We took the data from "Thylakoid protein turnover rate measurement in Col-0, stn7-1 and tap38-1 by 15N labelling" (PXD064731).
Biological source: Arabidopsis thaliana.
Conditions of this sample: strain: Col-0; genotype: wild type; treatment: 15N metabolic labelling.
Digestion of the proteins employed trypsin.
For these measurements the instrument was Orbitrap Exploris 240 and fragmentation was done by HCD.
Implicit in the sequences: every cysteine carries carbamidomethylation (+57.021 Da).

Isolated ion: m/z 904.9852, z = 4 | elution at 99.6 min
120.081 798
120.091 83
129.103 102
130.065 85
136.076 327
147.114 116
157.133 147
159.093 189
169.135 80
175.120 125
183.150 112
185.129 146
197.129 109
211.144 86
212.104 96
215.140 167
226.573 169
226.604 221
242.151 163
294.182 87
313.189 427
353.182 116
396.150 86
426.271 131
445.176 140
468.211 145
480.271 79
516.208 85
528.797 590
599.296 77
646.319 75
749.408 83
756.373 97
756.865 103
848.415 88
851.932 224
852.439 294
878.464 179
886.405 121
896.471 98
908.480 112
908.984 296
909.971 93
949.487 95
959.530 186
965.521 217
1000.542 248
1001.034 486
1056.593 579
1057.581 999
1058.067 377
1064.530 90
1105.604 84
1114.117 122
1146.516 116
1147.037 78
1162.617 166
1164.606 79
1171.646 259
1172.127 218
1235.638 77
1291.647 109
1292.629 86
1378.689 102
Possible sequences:
  ALQLPDYPDQKDVDSVLQTLSSFPPIVFAGEAR - 90%
Chemical formula: C164H254N40O52; Theoretical neutral mass: 3615.8461 Da; Intensity explained: 37%; Cleavages seen: 8 of 32; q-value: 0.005; Neutral mass: 3615.912 Da
Annotated peaks: 120.081 = imm F | 528.797 = y10(2+) | 1056.593 = y10 | 1001.034 = y19-18(2+) | 313.189 = b3 | 136.076 = imm Y | 959.530 = y9 | 157.133 = a2 | 185.129 = b2 | 426.271 = b4 | 175.120 = y1 | 908.480 = y17-17(2+) | 949.487 = b17(2+) | 1064.530 = y29(3+) | 749.408 = y7 | 480.271 = y9(2+)